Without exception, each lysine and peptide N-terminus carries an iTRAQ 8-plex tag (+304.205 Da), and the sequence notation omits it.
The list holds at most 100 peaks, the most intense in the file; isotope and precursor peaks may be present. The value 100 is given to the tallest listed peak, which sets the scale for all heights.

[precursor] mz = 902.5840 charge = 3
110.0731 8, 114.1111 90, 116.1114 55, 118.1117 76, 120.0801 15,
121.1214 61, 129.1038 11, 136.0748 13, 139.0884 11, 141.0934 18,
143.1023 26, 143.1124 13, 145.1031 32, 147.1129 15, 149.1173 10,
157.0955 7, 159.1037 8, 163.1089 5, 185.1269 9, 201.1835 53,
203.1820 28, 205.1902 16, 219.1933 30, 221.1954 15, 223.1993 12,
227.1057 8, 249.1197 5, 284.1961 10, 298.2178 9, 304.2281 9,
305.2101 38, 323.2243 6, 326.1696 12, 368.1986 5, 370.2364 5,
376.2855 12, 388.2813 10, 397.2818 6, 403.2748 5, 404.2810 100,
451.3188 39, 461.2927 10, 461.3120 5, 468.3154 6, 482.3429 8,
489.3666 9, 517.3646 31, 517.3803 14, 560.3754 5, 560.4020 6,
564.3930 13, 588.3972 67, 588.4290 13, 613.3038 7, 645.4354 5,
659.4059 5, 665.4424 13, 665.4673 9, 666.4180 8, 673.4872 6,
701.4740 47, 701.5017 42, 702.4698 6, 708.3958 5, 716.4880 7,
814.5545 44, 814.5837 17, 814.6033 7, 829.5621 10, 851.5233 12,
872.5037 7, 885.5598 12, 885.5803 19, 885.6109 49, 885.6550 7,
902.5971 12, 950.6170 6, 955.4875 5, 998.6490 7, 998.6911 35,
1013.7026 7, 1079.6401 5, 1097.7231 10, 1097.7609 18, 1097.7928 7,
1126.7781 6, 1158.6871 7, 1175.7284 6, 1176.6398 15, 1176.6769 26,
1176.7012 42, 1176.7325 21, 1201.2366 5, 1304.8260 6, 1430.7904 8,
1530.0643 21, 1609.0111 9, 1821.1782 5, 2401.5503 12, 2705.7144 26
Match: VLALLALVKPEVWTLK [99%]
Mods: only the fixed ones
Formula: C109[13C]21H221N28[15N]3O29
Calculated mass: 2704.7387 Da
Error: -3.2 ppm
Matched intensity: 52%
Bonds covered: 14 of 15
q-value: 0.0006
From protein: Proteasome activator complex subunit 2 (PSME2, A0ABI7ZZT3)
Measured neutral mass: 2704.730 Da
Order not shown by the fragments: E11-V12
Ion assignments:
reporter 114.1111
reporter 116.1114
reporter 118.1117
reporter 121.1214
internal-ALV 284.1961
cleaved tag 305.2101
internal-PEV 326.1696
a1 376.2855
internal-LALV 397.2818
b1 404.2810
y1 451.3188
a2 489.3666
b2 517.3646
a3 560.4020
y2 564.3930
b3 588.3972
internal-KPE 659.4059
y3 665.4424
a4 673.4872
b4 701.4740
b5 814.5837
y4 851.5233
b6 885.6109
b7 998.6911
y6 1079.6401
b8 1097.7609
y7-18 1158.6871
y7 1176.7012
b9 1530.0643
y8 1609.0111
y10 1821.1782

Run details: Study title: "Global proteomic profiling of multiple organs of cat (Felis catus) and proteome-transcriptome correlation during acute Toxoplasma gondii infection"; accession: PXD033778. The material is from Felis catus. Tissue lysed in urea/thiourea, trypsin digestion, 8-plex iTRAQ labelling, SCX into 20 fractions, nanoLC on C18, TripleTOF 5600 data-dependent acquisition. Recorded for this sample: time: 7 days post-infection. The digest was prepared with trypsin. Data were collected on TripleTOF 5600.